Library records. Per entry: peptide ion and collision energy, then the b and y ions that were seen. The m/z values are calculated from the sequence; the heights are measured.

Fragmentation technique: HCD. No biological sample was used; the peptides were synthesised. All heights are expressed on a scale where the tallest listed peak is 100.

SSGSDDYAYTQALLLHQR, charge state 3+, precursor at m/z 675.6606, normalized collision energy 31
[175.071, 88] b2+;[175.119, 33] y1+;[220.622, 7] y3++;[232.093, 15] b3+
[303.178, 43] y2+;[319.125, 11] b4+;[333.706, 8] y5++;[425.767, 9] y7++
[434.152, 7] b5+;[440.236, 100] y3+;[489.796, 8] y8++;[540.320, 39] y9++
[549.179, 6] b6+;[553.320, 95] y4+;[621.851, 74] y10++;[657.370, 91] y11++
[666.405, 89] y5+;[738.902, 67] y12++;[779.489, 59] y6+;[783.279, 6] b8+
[796.415, 49] y13++;[850.526, 69] y7+;[853.928, 48] y14++;[897.444, 42] y15++
[925.955, 85] y16++;[978.584, 45] y8+;[1079.632, 57] y9+;[1242.695, 33] y10+
[1313.732, 18] y11+;[1476.796, 4] y12+

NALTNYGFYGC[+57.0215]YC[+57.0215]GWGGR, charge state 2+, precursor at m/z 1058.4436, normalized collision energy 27
[175.119, 16] y1+;[186.087, 22] b2+;[232.140, 6] y2+;[289.162, 28] y3+
[299.171, 42] b3+;[400.219, 15] b4+;[514.262, 7] b5+;[532.263, 15] y5+
[677.325, 18] b6+;[692.293, 16] y6+;[855.357, 15] y7+;[1015.387, 14] y8+
[1072.409, 83] y9+;[1235.472, 72] y10+;[1382.541, 26] y11+;[1439.562, 100] y12+
[1602.625, 32] y13+;[1716.668, 26] y14+

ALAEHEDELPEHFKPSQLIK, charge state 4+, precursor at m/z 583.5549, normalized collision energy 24
[147.113, 3] y1+;[185.128, 12] b2+;[256.166, 1] b3+;[260.197, 1] y2+
[441.919, 6] y11+++;[448.193, 2] b8++;[479.614, 2] y12+++;[504.735, 1] b9++
[522.267, 3] b5+;[549.327, 2] y9++;[649.671, 7] y16+++;[662.375, 16] y11++
[685.424, 2] y6+;[691.341, 1] b18+++;[692.685, 4] y17+++;[716.364, 100] y18+++
[718.917, 2] y12++;[754.058, 14] y19+++;[895.379, 7] b8+;[905.473, 2] y15++
[1008.463, 2] b9+

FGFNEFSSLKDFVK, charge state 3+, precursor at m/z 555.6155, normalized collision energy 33
[147.113, 76] y1+;[205.097, 95] b2+;[246.181, 20] y2+;[318.689, 2] y5++
[352.166, 6] b3+;[375.231, 3] y6++;[393.250, 31] y3+;[418.747, 8] y7++
[462.263, 19] y8++;[466.208, 4] b4+;[508.277, 27] y4+;[535.798, 35] y9++
[595.251, 11] b5+;[600.319, 30] y10++;[636.372, 26] y5+;[636.798, 3] b11++
[657.340, 72] y11++;[730.875, 46] y12++;[749.456, 13] y6+;[759.385, 100] y13++
[829.352, 1] b7+;[836.488, 25] y7+;[923.520, 58] y8+;[1070.588, 41] y9+
[1199.631, 14] y10+;[1272.589, 5] b11+;[1313.674, 6] y11+

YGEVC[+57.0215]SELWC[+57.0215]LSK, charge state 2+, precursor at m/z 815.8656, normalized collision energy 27
[147.113, 6] y1+;[221.092, 25] b2+;[234.145, 19] y2+;[347.229, 12] y3+
[350.135, 74] b3+;[449.203, 24] b4+;[507.260, 35] y4+;[591.768, 7] y9++
[609.234, 8] b5+;[641.302, 7] y10++;[693.339, 32] y5+;[696.266, 2] b6+
[705.823, 3] y11++;[734.334, 2] y12++;[806.423, 23] y6+;[825.308, 5] b7+
[935.466, 17] y7+;[938.392, 7] b8+;[1022.498, 58] y8+;[1124.472, 5] b9+
[1182.528, 100] y9+;[1281.597, 32] y10+;[1284.502, 2] b10+;[1397.586, 2] b11+
[1410.639, 3] y11+;[1467.661, 6] y12+

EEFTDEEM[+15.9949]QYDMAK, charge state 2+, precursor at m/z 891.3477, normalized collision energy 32
[147.113, 23] y1+;[218.150, 34] y2+;[259.092, 100] b2+;[349.190, 31] y3+
[406.161, 11] b3+;[464.217, 35] y4+;[627.281, 26] y5+;[902.375, 36] y7+
[1031.417, 35] y8+;[1160.460, 26] y9+;[1275.487, 34] y10+;[1376.534, 29] y11+

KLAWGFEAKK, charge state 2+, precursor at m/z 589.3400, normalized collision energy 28
[147.113, 24] y1+;[242.186, 12] b2+;[275.208, 9] y2+;[313.223, 8] b3+
[346.245, 13] y3+;[433.232, 2] y7++;[468.751, 4] y8++;[475.287, 4] y4+
[499.303, 8] b4+;[516.287, 1] b9++;[525.293, 13] y9++;[556.324, 2] b5+
[622.356, 4] y5+;[679.377, 31] y6+;[703.393, 4] b6+;[832.435, 14] b7+
[865.457, 36] y7+;[903.472, 23] b8+;[936.494, 100] y8+;[1031.567, 27] b9+
[1049.578, 55] y9+

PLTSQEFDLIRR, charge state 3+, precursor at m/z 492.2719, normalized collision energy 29
[175.119, 4] y1+;[211.144, 17] b2+;[279.198, 6] y4++;[312.192, 3] b3+
[336.711, 1] y5++;[399.224, 1] b4+;[410.245, 3] y6++;[474.767, 2] y7++
[538.796, 3] y8++;[557.388, 2] y4+;[582.312, 16] y9++;[632.836, 100] y10++
[650.848, 1] b11++;[656.325, 1] b6+;[689.378, 41] y11++

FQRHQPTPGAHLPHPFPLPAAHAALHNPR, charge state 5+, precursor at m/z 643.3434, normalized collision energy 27
[175.119, 4] y1+;[262.140, 2] y4++;[272.172, 5] y2+;[276.134, 1] b2+
[285.151, 1] b4++;[349.180, 52] b5++;[354.201, 1] y6++;[385.544, 1] y11+++
[386.215, 6] y3+;[389.720, 5] y7++;[397.706, 13] b6++;[419.879, 2] b11+++
[432.235, 3] b3+;[448.230, 100] b7++;[455.590, 3] y13+++;[457.574, 2] b12+++
[458.249, 17] y8++;[493.768, 3] y9++;[523.274, 15] y4+;[525.267, 2] b9++
[535.611, 13] b14+++;[536.963, 14] y15+++;[560.786, 2] b10++;[567.962, 2] b15+++
[569.294, 21] b4+;[577.812, 31] y11++;[582.650, 2] y16+++;[615.001, 3] y17+++
[616.985, 16] b16+++;[629.315, 15] b11++;[636.358, 12] y5+;[652.695, 2] y18+++
[682.881, 58] y13++;[685.857, 16] b12++;[687.031, 6] b18+++;[697.353, 31] b5+
[707.395, 22] y6+;[722.061, 2] y20+++;[741.068, 6] y21+++;[743.061, 6] b20+++
[756.415, 4] y14++;[766.740, 7] b21+++;[773.419, 99] y22+++;[778.432, 19] y7+
[794.406, 3] b6+;[802.913, 21] b14++;[804.942, 27] y15++;[807.101, 4] y23+++
[839.452, 13] y24+++;[895.453, 6] b7+;[897.479, 2] b25+++;[915.491, 5] y8+
[921.997, 14] y17++;[1154.618, 4] y11+

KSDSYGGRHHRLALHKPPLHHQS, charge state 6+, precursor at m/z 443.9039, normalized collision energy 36
[106.050, 35] y1+;[216.134, 4] b2+;[234.108, 13] y2+;[254.617, 2] y4++
[315.175, 2] y8+++;[331.161, 8] b3+;[359.685, 18] y6++;[360.861, 3] y9+++
[371.167, 25] y3+;[408.212, 100] y7++;[418.193, 9] b4+;[426.204, 2] b8++
[472.259, 6] y8++;[489.252, 4] b13+++;[508.226, 22] y4+;[526.946, 10] b14+++
[572.633, 64] b15+++;[615.331, 8] b16+++;[621.310, 4] y5+;[693.384, 24] y18+++
[718.363, 23] y6+;[815.416, 40] y7+;[858.445, 11] b15++

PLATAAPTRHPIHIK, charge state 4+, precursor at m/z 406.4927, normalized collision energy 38
[147.113, 100] y1+;[211.144, 83] b2+;[260.197, 60] y2+;[282.181, 55] b3+
[304.200, 17] y5++;[383.229, 27] b4+;[397.256, 61] y3+;[414.247, 7] y11+++
[440.256, 6] b9++;[454.266, 17] b5+;[501.304, 7] y8++;[508.785, 6] b10++
[510.340, 17] y4+;[549.830, 37] y9++;[585.349, 27] y10++;[607.393, 16] y5+
[620.867, 14] y11++;[671.391, 17] y12++;[706.910, 9] y13++;[1001.600, 5] y8+
[1016.564, 12] b10+;[1098.653, 6] y9+